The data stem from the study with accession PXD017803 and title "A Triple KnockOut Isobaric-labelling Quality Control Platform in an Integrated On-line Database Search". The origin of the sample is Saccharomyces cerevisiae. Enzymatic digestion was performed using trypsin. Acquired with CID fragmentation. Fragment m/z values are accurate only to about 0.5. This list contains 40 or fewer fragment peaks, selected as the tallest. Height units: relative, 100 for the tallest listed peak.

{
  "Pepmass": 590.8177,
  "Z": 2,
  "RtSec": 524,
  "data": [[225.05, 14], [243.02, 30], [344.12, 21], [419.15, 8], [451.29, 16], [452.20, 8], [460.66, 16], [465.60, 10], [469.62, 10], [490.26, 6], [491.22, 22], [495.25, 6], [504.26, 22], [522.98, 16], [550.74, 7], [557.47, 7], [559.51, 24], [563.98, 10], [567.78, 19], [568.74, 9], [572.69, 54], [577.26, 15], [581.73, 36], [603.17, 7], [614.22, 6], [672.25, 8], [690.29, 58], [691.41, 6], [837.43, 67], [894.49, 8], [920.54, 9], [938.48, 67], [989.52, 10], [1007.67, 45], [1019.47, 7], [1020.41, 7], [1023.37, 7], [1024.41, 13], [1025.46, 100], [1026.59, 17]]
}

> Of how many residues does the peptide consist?
9 residues in total.

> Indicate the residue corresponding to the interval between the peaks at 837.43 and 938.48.
The gap equals 101.05 and corresponds to threonine (T), which has a residue mass of 101.05.

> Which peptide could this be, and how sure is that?
[iTRAQ8plex]-GAGSIFTSH
Confidence: very high, 99%

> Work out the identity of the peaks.
1025.46 (b8); 837.43 (b6); 938.48 (b7); 690.29 (b5); 581.73 (p-H2O(2+)); 243.02 (y2); 491.22 (y4); 344.12 (y3); 1026.59 (b8+i); 577.26 (b4); 225.05 (y2-H2O); 920.54 (b7-H2O); 672.25 (b5-H2O); 490.26 (b3)